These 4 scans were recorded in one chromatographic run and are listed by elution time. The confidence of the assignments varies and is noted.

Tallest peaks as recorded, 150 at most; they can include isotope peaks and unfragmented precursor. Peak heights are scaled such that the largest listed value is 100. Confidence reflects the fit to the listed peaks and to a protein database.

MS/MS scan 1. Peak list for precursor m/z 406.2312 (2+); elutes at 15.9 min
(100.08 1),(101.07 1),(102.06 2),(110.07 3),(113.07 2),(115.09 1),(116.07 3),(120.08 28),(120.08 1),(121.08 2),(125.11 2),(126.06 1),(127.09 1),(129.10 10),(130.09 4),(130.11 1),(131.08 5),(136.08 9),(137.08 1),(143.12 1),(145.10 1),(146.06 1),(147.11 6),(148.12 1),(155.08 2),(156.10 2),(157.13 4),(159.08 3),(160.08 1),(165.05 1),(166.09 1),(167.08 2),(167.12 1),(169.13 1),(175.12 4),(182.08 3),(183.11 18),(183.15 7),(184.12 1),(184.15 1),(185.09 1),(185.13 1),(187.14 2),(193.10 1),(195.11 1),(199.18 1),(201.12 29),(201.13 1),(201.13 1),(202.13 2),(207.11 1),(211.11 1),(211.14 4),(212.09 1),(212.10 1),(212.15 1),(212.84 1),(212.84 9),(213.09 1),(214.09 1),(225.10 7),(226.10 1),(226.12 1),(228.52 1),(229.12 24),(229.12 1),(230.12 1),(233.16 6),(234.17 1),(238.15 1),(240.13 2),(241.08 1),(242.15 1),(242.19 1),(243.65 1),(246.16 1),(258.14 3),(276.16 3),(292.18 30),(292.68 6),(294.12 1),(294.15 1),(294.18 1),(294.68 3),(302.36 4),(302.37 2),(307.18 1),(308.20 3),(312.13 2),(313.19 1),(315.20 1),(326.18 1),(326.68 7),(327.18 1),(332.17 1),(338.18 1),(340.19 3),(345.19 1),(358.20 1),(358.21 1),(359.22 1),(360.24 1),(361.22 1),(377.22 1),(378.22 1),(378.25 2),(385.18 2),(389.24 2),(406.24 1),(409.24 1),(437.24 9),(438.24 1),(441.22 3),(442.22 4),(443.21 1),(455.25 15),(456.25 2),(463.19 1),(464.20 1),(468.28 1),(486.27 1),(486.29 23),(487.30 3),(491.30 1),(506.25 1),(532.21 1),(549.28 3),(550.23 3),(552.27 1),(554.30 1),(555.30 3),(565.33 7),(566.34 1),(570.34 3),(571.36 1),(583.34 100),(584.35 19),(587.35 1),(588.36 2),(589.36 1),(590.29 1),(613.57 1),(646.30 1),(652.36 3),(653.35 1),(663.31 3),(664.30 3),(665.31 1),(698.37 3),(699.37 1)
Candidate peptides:
1. IDPPLEK	0.98
Peaks accounted for:
147.11: y1
276.16: y2
389.24: y3
486.29: y4
243.65: y4++
583.34: y5
292.18: y5++
698.37: y6
229.12: b2
129.10: y1-H2O
130.09: y1-NH3
258.14: y2-H2O
468.28: y4-H2O
565.33: y5-H2O
211.11: b2-H2O
201.12: a2
167.12: internal PP-CO
183.15: internal PL-CO
185.09: internal DP-CO
195.11: internal PP
211.14: internal PL
213.09: internal DP
308.20: internal PPL
340.19: internal PLE
437.24: internal PPLE
102.06: imm. E
130.11: y1-H2O isotope
148.12: y1 isotope
184.15: internal PL-CO isotope
202.13: a2 isotope
212.15: internal PL isotope
230.12: b2 isotope
292.68: y5++ isotope
438.24: internal PPLE isotope
487.30: y4 isotope
566.34: y5-H2O isotope
584.35: y5 isotope
699.37: y6 isotope

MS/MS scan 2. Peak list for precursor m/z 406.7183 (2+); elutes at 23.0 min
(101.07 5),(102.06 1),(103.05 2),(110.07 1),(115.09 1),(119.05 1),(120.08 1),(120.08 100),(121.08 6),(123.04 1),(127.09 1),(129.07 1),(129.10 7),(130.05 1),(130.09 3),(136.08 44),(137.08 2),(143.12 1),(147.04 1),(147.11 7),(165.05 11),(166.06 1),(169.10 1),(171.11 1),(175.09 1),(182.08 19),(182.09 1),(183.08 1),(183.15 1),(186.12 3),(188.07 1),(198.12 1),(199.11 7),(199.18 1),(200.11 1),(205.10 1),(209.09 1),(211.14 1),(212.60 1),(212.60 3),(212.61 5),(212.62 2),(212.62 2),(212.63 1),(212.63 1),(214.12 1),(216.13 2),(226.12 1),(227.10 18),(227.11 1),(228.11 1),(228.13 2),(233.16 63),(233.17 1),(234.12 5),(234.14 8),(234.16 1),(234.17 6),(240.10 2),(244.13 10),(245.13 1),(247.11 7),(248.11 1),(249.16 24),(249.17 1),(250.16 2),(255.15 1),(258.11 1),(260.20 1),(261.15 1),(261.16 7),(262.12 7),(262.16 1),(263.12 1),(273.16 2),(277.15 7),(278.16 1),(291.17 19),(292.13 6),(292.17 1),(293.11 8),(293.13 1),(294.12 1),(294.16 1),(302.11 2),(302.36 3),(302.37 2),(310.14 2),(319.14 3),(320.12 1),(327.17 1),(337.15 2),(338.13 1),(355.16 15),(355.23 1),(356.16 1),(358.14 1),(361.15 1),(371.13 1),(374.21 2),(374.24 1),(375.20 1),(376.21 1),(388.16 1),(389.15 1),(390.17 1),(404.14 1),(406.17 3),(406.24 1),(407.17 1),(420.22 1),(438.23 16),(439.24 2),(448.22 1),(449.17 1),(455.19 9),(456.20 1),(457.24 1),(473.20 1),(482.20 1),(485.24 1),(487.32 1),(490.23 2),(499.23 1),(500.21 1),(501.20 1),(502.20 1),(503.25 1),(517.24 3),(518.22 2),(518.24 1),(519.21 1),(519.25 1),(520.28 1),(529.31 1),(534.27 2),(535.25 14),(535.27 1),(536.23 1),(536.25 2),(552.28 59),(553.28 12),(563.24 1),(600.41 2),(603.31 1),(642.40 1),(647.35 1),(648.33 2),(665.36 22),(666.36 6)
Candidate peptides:
1. FINFGSK	0.98
Peaks accounted for:
147.11: y1
234.14: y2
291.17: y3
438.23: y4
552.28: y5
665.36: y6
261.16: b2
375.20: b3
129.10: y1-H2O
130.09: y1-NH3
216.13: y2-H2O
273.16: y3-H2O
420.22: y4-H2O
534.27: y5-H2O
535.25: y5-NH3
647.35: y6-H2O
648.33: y6-NH3
233.16: a2
205.10: internal FG
228.13: internal IN
234.12: internal NF-CO
262.12: internal NF
292.13: internal FGS
319.14: internal NFG
406.17: internal NFGS
120.08: imm. F
121.08: imm. F isotope
262.16: b2 isotope
263.12: internal NF isotope
292.17: y3 isotope
293.13: internal FGS isotope
376.21: b3 isotope
407.17: internal NFGS isotope
439.24: y4 isotope
535.27: y5-H2O isotope
536.25: y5-NH3 isotope
553.28: y5 isotope
666.36: y6 isotope

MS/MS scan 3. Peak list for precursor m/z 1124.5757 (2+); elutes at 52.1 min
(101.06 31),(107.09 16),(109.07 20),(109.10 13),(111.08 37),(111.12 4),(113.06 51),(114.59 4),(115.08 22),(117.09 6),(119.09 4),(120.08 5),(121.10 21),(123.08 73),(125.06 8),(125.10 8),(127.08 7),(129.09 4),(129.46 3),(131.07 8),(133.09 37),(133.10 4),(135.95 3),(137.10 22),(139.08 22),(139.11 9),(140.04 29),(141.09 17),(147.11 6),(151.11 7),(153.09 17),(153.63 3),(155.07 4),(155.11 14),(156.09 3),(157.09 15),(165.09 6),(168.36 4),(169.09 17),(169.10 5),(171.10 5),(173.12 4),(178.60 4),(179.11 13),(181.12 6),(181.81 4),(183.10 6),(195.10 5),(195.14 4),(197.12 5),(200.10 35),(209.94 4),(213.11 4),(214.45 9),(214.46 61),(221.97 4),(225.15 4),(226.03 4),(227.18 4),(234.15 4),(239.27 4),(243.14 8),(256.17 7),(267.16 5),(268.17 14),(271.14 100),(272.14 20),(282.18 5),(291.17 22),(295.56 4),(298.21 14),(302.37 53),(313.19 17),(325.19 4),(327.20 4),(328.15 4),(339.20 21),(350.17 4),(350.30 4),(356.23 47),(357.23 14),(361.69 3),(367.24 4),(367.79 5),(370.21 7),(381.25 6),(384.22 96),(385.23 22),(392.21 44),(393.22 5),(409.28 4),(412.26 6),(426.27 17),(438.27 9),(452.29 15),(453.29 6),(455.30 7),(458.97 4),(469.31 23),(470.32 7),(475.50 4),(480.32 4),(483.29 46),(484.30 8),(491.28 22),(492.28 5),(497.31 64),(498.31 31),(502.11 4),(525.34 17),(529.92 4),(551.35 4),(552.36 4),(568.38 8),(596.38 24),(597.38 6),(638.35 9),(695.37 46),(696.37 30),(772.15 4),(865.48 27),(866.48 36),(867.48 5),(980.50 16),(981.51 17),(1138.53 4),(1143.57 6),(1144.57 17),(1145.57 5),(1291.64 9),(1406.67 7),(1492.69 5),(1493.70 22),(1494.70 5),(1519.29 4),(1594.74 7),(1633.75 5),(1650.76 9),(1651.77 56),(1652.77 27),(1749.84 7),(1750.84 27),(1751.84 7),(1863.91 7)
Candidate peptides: none found
A peptide near this m/z would explain some peaks: GAAAILVGTSDFYDGIGFVTGSK, charge 2, m/z 1123.57; its peaks: y1 147.11, b3 200.10, y2 234.15, b4 271.14, y3 291.17, b5 384.22, y4 392.21, y5 491.28, b6 497.31, b7 596.38, y6 638.35, y7 695.37, y9 865.48, y10 980.50, y11 1143.57, y14 1492.69, y16 1650.76, y17 1749.84

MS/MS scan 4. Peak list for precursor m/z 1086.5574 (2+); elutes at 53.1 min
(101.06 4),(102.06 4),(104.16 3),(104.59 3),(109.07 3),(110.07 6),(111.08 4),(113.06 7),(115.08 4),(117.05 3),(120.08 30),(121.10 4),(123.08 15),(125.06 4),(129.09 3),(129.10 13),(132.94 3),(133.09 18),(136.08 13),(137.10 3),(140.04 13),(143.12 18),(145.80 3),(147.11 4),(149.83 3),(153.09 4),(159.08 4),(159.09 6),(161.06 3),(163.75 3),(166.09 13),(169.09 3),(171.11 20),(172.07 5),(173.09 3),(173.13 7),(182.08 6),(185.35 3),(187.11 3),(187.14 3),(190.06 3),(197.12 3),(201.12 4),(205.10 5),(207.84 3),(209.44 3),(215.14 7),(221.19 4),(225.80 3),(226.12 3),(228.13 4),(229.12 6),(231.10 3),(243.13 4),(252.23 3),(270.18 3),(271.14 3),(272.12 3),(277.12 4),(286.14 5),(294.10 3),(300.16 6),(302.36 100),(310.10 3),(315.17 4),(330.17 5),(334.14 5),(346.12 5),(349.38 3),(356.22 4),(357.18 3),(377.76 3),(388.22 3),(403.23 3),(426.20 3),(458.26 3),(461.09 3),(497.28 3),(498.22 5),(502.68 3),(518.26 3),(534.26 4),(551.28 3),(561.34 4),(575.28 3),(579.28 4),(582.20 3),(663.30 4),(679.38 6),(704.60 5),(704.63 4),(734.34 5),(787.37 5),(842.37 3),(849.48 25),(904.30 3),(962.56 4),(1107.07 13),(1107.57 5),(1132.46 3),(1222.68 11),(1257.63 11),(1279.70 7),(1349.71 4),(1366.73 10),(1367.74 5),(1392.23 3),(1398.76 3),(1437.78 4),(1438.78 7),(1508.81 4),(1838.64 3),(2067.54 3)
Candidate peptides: unassigned

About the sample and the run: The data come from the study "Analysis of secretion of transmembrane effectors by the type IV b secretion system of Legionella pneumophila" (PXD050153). The sample originates from Legionella pneumophila. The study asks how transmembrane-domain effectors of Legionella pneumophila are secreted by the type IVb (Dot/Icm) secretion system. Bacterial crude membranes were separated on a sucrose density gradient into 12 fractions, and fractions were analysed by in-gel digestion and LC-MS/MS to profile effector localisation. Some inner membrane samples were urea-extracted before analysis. Cleaved with trypsin. Which instrument and fragmentation? Q Exactive and HCD.